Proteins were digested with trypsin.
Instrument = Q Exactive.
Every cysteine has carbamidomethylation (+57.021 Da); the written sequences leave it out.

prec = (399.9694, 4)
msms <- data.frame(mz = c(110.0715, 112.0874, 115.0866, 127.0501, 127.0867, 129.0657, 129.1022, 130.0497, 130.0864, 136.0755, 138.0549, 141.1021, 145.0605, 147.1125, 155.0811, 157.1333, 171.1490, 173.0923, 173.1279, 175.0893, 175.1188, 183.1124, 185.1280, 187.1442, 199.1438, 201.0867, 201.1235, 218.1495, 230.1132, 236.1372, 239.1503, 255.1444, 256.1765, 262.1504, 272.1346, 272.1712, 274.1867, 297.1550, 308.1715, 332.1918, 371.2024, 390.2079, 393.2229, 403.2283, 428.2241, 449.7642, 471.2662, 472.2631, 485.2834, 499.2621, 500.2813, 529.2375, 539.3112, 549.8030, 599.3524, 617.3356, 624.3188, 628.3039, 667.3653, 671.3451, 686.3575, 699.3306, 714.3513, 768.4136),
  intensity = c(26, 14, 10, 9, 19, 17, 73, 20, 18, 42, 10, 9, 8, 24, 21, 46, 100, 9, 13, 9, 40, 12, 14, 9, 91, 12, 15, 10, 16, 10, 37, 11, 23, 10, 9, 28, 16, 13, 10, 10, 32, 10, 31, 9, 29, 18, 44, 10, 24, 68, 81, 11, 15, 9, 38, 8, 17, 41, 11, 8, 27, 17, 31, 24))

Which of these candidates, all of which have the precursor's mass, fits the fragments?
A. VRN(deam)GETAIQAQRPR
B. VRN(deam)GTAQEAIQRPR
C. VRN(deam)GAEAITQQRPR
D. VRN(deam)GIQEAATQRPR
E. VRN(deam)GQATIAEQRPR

Choice C, VRN(deam)GAEAITQQRPR.

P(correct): 99%
Annotated peaks: y(1) +R (175.12) | y(2) +P (272.17) | y(6) 2+ (393.22) | y(7) 2+ +I (449.76) | y(8) 2+ +A (485.28) | y(9) 2+ +E (549.80) | y(12) 2+ +N(deam)GA (671.35) | b(2) +VR (256.18) | b(3) +N(deam) (371.20) | b(4) +G (428.22) | b(5) +A (499.26) | b(6) +E (628.30) | y(2)-NH3 (255.14) | y(5)-NH3 (667.37) | y(6)-NH3 (768.41) | b(2)-NH3 (239.15) | a(5) (471.27) | imm R-NH3 (112.09)